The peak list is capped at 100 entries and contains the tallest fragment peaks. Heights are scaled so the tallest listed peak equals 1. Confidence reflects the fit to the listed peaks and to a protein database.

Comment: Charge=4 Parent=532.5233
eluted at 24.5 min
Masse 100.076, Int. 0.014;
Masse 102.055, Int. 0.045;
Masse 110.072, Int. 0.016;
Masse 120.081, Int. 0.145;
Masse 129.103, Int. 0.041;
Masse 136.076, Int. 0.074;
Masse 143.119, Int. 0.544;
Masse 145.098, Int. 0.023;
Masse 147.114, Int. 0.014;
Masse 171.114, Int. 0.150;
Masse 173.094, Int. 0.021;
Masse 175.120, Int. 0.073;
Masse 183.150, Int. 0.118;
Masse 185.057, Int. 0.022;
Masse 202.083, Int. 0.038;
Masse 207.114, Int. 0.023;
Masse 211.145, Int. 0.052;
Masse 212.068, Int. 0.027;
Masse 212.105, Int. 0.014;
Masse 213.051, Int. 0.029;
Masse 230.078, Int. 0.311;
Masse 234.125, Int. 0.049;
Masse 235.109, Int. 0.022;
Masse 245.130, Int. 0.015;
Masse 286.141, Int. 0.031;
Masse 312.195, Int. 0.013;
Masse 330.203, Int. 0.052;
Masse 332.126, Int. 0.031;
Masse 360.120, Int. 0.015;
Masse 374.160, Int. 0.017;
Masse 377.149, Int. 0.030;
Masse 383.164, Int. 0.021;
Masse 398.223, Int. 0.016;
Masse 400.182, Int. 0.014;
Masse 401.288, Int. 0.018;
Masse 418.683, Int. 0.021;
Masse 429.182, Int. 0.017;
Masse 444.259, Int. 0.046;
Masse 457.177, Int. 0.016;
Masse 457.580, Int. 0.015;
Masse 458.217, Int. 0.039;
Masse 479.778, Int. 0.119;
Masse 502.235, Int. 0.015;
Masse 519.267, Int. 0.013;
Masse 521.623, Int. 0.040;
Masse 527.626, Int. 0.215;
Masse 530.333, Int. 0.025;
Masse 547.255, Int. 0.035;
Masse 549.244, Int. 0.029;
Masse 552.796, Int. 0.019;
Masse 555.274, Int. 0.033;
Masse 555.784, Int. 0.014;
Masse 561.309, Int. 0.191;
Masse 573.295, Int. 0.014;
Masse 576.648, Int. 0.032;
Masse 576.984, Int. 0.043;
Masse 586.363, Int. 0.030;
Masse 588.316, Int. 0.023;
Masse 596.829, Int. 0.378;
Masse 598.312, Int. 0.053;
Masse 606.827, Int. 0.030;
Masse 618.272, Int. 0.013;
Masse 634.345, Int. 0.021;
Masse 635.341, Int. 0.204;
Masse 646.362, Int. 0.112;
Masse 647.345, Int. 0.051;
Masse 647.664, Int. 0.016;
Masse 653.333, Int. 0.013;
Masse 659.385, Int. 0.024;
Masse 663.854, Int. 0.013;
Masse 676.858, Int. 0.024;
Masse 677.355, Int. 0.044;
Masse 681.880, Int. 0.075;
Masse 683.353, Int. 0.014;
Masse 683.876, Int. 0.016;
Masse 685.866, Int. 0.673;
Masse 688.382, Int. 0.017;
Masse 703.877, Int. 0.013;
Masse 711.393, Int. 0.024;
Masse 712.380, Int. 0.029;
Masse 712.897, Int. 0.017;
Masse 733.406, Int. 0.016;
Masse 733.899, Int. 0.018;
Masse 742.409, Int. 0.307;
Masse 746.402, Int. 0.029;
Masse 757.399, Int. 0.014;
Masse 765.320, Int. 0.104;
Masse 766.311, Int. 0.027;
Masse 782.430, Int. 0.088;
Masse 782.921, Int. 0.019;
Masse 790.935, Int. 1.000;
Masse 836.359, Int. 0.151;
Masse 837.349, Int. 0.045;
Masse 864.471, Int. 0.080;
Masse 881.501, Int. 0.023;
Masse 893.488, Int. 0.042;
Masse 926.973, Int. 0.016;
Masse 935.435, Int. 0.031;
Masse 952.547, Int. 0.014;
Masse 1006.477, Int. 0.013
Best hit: DRNYSEAVAYAIDKEARR
Estimated probability: 98%
PTMs: none | Formula: C90H143N29O31 | Precursor error: +6.4 ppm | Intensity explained: 23% | Backbone bonds with an ion: 10 of 17 | Organism: Acididesulfobacillus acetoxydans | Measured neutral mass: 2126.064 Da
Marked peaks: y1 175.120, y5^2+ 330.203, y7^2+ 444.259, y8^2+ 479.778, y9^2+ 561.309, y10^2+ 596.829, y10^3+ 398.223, y11^2+ 646.362, y12^2+ 681.880, y13^2+ 746.402, b4 549.244, b6 765.320, b6^2+ 383.164, b7 836.359, b7^2+ 418.683, b8 935.435, y6-NH3 757.399, y9-NH3^2+ 552.796, y10-NH3^2+ 588.316, b5-H2O 618.272, b6-H2O^2+ 374.160, imm E 102.055, imm Y 136.076
Probably mixed in: AVDNFPITGYRPHEELIR, charge 4, m/z 532.53; its peaks: b2 171.114, b3 286.141, b4 400.182, y3 401.288, y4 530.333, b5 547.255, y7 893.488

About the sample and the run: Sample species: Acididesulfobacillus acetoxydans. Sample details: strain: DSM 29876; material: cells; medium: anoxic basal medium with glycerol and yeast extract; time: mid-exponential phase; treatment: nitrate as electron acceptor (20 mM nitrate). The peptides come from proteins digested with trypsin. Instrument: Orbitrap Exploris 480, HCD.